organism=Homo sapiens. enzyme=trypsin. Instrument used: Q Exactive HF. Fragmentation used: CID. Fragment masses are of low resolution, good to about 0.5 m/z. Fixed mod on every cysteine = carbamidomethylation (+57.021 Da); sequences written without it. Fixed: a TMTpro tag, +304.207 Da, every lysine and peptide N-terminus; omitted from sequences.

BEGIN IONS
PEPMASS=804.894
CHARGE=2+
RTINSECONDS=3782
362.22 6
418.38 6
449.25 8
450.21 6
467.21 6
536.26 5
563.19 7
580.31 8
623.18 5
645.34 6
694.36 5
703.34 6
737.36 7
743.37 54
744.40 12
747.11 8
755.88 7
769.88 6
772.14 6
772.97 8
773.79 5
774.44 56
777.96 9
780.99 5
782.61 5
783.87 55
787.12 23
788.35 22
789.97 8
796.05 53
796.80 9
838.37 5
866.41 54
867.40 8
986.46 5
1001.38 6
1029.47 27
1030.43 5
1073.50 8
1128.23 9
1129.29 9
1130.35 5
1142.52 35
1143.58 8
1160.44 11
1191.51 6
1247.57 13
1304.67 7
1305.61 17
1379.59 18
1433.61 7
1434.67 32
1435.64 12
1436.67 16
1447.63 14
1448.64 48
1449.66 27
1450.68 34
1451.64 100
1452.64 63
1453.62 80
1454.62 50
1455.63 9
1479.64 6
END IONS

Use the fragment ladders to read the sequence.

The precursor's neutral mass is 1607.773 Da, given m/z 804.894 and charge 2+.

y ions read from the C-terminal end; the starting point is water plus a proton (19.018):
y? 467.21: +448.19 = a gap of unknown composition
y? 580.31: +113.10 = L/I
y? 743.37: +163.06 = Y
y? 986.46: +243.09 = tentatively D + Q, or E + N, or G + W, or R + S, order unknown
y? 1073.50: +87.04 = S
y? 1160.44: +86.94 = S
y? 1247.57: +87.13 = S
Step from the last y ion to MH+: 361.21 = G with the terminal +304.21

Start at 1.007 (a proton) and follow the b series from the N-terminus:
b1 362.22: +361.21 = G with the terminal +304.21
b3 536.26: +174.04 = maybe S + S
b4 623.18: +86.92 = S
b5 737.36: +114.18 = N
b6 866.41: +129.05 = E
b7 1029.47: +163.06 = Y
b8 1142.52: +113.05 = L/I
b9 1305.61: +163.09 = Y
b10 1434.67: +129.06 = E
Gap between the last b ion and the whole peptide (MH+, less water): 156.10 = R

The match is GSSSNEYLYER (calculated mass 1607.775 Da). The ladders do not distinguish L from I.

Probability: 99%
Assignments: y3 467.21 | y4 580.31 | y5 743.37 | y7 986.46 | y8 1073.50 | y9 1160.44 | y10 1247.57 | b1 362.22 | b3 536.26 | b4 623.18 | b5 737.36 | b6 866.41 | b7 1029.47 | b8 1142.52 | b9 1305.61 | b10 1434.67 | y4-NH3 563.19 | a6 838.37 | a7 1001.38 | precursor-H2O^2 796.05 | y5 M+1 744.40 | b6 M+1 867.40 | b7 M+1 1030.43 | b8 M+1 1143.58 | b10 M+1 1435.64